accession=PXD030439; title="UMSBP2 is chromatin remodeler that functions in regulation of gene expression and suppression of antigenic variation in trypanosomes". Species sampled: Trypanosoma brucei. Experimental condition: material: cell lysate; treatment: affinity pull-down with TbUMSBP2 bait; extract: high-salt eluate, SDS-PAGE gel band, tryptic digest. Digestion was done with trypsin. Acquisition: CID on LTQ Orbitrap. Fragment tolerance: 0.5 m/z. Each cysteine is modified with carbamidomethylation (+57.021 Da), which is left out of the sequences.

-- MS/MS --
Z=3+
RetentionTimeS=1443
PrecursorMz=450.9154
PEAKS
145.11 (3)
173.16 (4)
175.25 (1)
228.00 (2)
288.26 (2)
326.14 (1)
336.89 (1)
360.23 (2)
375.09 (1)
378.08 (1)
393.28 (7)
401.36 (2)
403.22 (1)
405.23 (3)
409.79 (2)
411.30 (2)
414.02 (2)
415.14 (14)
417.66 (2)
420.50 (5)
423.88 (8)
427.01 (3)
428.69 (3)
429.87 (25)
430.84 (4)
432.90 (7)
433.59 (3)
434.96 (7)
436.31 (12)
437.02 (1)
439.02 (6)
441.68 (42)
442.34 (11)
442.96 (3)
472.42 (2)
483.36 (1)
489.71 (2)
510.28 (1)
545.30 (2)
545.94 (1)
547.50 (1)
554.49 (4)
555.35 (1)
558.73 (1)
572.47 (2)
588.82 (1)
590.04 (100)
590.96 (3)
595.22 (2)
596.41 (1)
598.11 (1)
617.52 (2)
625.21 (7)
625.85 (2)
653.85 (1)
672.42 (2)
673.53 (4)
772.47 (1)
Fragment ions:
- a2, 145.11
- b2, 173.16
- y7^2, 432.90
- y8^2, 489.71
- y9^2, 554.49
- y10^2, 590.04
Candidate: TAAEND(+14.02)FVTLKK (doubtful, 35%); else TAAE(+14.02)NDFVTLKK (doubtful, 30%); else TAAENDFVTLK(+14.02)K (doubtful, 20%)
Measured neutral mass: 1349.724 Da